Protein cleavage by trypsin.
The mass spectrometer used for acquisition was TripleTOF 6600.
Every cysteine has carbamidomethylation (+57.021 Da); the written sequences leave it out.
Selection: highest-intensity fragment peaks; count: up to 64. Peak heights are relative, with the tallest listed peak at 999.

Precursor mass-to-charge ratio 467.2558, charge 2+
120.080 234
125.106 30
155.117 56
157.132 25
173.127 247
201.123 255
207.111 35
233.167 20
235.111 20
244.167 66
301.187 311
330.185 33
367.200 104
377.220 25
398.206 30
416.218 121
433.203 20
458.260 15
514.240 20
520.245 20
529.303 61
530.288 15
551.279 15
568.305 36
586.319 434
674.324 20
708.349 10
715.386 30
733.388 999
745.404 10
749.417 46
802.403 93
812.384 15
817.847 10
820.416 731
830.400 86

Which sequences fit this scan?
#1 LSFGLDGPK, probability 0.99

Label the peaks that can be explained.
244.167 y2
301.187 y3
416.218 y4
529.303 y5
586.319 y6
733.388 y7
367.200 y7++
820.416 y8
201.123 b2
398.206 y4-H2O
568.305 y6-H2O
715.386 y7-H2O
802.403 y8-H2O
330.185 b3-H2O
173.127 a2
120.080 immonium F

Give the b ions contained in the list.
b2.